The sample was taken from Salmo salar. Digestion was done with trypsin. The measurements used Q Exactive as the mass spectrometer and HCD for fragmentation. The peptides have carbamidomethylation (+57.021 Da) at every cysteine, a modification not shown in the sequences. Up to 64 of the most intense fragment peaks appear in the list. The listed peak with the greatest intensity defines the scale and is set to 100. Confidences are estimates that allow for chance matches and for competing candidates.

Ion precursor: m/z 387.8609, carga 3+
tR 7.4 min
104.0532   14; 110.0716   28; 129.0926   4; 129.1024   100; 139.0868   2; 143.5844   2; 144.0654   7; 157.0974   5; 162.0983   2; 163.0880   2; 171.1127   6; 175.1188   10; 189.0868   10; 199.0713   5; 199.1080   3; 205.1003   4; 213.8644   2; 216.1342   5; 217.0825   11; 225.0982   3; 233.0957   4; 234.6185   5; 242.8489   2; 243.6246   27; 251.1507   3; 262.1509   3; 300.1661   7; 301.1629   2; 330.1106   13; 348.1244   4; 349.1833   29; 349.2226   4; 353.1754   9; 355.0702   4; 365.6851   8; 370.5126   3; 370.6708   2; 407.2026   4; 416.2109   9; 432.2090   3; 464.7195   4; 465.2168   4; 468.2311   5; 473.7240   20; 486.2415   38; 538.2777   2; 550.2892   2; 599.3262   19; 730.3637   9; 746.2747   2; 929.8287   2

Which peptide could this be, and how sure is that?
1. SKDTMLHSSR (confident)

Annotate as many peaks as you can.
* 104.0532 = imm M
* 110.0716 = imm H
* 175.1188 = y1+
* 189.0868 = internal DT-CO
* 199.0713 = internal DT-H2O
* 199.1080 = b2-NH3+
* 205.1003 = internal TM-CO
* 216.1342 = b2+
* 217.0825 = internal DT
* 225.0982 = internal HS
* 233.0957 = internal TM
* 234.6185 = y4-H2O++
* 243.6246 = y4++
* 251.1507 = internal LH
* 262.1509 = y2+
* 300.1661 = y5++
* 330.1106 = internal DTM-H2O
* 348.1244 = internal DTM
* 349.1833 = y3+
* 365.6851 = y6++
* 407.2026 = b7++
* 416.2109 = y7++
* 432.2090 = b4+
* 464.7195 = y8-H2O++
* 465.2168 = y8-H2O++ M+1
* 468.2311 = y4-H2O+
* 473.7240 = y8++
* 486.2415 = y4+
* 599.3262 = y5+
* 730.3637 = y6+

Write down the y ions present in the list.
y1, y2, y3, y4, y5, y6, y7 and y8.

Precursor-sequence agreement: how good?
With a calculated m/z of 387.8609, the error comes to +0.1 ppm.